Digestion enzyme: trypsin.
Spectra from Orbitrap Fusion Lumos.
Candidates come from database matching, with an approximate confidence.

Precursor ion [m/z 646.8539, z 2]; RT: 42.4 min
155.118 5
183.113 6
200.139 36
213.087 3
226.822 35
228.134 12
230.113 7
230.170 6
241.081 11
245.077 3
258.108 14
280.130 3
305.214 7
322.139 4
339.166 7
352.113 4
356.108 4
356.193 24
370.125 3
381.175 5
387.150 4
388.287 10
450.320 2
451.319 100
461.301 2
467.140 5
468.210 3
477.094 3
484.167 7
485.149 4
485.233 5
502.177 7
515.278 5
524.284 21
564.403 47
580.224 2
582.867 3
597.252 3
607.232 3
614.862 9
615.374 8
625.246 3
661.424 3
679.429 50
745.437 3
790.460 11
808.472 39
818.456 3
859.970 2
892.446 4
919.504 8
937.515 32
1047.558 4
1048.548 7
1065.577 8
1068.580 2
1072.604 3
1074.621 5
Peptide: NLQEEDIK[+304.2071] - 0.99
Molecular formula: C49[13C]7H94N12[15N]2O20
Error: -0.9 ppm
Matched intensity: 72%
Bond coverage: 6 of 7
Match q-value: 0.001
Assigned peaks:
ion	m/z
a2	200.139
b2	228.134
int QE-CO	230.113
int ED	245.077
int QE	258.108
tag ion	305.214
b3-NH3	339.166
b3	356.193
int QEE	387.150
y1	451.319
b4-NH3	468.210
b4	485.233
int QEED	502.177
y6-H2O^2	524.284
y2	564.403
b5-NH3	597.252
y3-H2O	661.424
y3	679.429
y4-H2O	790.460
y4	808.472
y5-H2O	919.504
y5	937.515
y6-H2O	1047.558
y6-NH3	1048.548
y6	1065.577